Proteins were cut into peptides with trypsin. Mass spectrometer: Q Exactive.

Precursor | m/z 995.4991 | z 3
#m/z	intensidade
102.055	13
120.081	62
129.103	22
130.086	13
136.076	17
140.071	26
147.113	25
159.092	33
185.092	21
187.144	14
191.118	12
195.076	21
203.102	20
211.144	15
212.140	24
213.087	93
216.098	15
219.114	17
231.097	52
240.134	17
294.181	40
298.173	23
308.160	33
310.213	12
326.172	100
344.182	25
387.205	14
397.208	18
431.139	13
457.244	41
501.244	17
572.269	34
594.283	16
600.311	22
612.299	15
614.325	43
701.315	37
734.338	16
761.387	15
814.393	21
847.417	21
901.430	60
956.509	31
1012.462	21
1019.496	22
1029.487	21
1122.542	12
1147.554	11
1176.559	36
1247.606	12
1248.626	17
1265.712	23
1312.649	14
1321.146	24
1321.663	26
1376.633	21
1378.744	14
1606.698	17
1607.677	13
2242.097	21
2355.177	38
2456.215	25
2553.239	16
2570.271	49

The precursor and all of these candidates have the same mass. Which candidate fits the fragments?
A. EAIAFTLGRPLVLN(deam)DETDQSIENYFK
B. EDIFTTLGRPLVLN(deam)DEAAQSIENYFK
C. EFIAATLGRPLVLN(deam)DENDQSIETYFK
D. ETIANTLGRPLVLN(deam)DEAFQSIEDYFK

ETIANTLGRPLVLN(deam)DEAFQSIEDYFK, listed as D. Ion types: b and y; matched: 4 for A, 3 for B, 3 for C and 21 for D.

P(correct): 95%
Fragment annotation: {"a1": 102.055, "immonium F": 120.081, "y1-H2O": 129.103, "y1-NH3": 130.086, "immonium Y": 136.076, "y1": 147.113, "internal AF-CO": 191.118, "a2": 203.102, "internal PL": 211.144, "b2-H2O": 213.087, "internal NT": 216.098, "internal AF": 219.114, "b2": 231.097, "y2": 294.181, "internal PLV": 310.213, "b3-H2O": 326.172, "b3": 344.182, "b4-H2O": 397.208, "internal N(deam)DEA": 431.139, "y3": 457.244, "y4": 572.269, "b6-H2O": 612.299, "y5": 701.315, "y6": 814.393, "y7": 901.430, "b9": 956.509, "y8-NH3": 1012.462, "y8": 1029.487, "y9": 1176.559, "y10": 1247.606, "b12": 1265.712, "y23-NH3 2+": 1312.649, "y23 2+": 1321.146, "y11": 1376.633, "y13": 1606.698, "y19": 2242.097, "y20": 2355.177, "y21": 2456.215, "y22-NH3": 2553.239, "y22": 2570.271}